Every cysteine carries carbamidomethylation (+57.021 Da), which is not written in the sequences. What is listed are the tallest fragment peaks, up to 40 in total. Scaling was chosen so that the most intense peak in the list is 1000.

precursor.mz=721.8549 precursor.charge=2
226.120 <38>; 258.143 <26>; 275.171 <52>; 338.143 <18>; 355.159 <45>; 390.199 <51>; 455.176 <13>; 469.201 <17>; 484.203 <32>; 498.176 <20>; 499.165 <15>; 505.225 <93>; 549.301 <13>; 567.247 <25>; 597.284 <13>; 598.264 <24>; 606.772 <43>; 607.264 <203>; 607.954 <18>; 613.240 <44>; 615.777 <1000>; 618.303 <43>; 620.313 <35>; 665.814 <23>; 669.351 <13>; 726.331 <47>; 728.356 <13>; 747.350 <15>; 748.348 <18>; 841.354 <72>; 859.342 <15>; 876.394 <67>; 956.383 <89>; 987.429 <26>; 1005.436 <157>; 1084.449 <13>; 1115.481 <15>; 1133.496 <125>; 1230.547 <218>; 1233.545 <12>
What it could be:
1) LVPQEEELDDQK [99%]
PTMs: none | Precursor error: +1.1 ppm | Matched intensity: 83% | Cleavages seen: 9 of 11 | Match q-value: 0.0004 | Protein match: X-ray repair cross-complementing protein 6 (XRCC6, P12956) | Location: 413-424 | Species: Homo sapiens | Observed mass: 1441.695 Da | Specificity: one end was not made by the enzyme | Order not fixed by the main ion series: L1-V2, Q11-K12
Peak identities: [(226.12, "int PQ"), (258.14, "y2-17"), (275.17, "y2"), (355.16, "int PQE"), (390.20, "y3"), (484.20, "int PQEE"), (505.23, "y4"), (549.30, "b5-18"), (567.25, "y9(2+)"), (606.77, "y10-18(2+)"), (607.26, "y10-17(2+)"), (615.78, "y10(2+)"), (618.30, "y5"), (726.33, "int PQEEEL"), (747.35, "y6"), (876.39, "y7"), (987.43, "y8-18"), (1005.44, "y8"), (1115.48, "y9-18"), (1133.50, "y9"), (1230.55, "y10")]

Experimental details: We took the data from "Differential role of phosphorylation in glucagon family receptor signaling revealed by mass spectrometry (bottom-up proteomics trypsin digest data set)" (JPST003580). Sample origin: Homo sapiens. Recorded for this sample: strain: FreeStyle 293-F; material: cells; treatment: glucagon (1-29); dose: 1 µM; time: 10 min. Proteolysis: trypsin.